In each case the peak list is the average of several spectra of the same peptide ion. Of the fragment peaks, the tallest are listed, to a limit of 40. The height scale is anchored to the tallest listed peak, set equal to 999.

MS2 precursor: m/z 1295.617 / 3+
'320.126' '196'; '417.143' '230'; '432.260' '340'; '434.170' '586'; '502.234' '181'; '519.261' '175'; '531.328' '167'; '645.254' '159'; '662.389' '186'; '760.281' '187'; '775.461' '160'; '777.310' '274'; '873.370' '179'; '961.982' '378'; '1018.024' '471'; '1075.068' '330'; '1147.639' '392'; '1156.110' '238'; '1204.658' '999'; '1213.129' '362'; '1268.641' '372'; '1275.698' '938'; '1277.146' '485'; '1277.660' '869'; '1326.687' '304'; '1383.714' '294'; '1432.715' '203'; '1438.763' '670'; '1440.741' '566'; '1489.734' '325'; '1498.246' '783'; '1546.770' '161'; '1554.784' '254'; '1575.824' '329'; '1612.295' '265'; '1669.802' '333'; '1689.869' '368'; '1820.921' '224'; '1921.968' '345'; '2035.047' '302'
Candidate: NFGDLDDIDNNVQNYILTMNHYAGPFQLMVSGLR
Certainty: secure, 99%
Molecular formula: C171H258N46O54S2
Calculated monoisotopic mass: 3883.8298 Da
Intensity explained: 88%
Stretches of unproven order: N1-D4, Y15-I16, P25-Q27, L28-M29, S31-R34
Fragment assignments:
  432.260 y4
  531.328 y5
  775.461 y7
  1147.639 y10
  1204.658 y11
  1275.698 y12
  1438.763 y13
  1575.824 y14
  1689.869 y15
  1820.921 y16
  1921.968 y17
  2035.047 y18
  1018.024 y18++
  1156.110 y20++
  1213.129 y21++
  1277.146 y22++
  1326.687 y23++
  1383.714 y24++
  1440.741 y25++
  1498.246 y26++
  1554.784 y27++
  1669.802 y29++
  434.170 b4
  777.310 b7
  1268.641 y22-NH3++
  1489.734 y26-NH3++
  417.143 b4-NH3
  645.254 b6-NH3
  760.281 b7-NH3
  873.370 b8-NH3
  320.126 int FGD
  519.261 int QNYI
  1277.660 y22++ iso1

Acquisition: Origin (species): Escherichia coli. Ion dissociation was performed by HCD.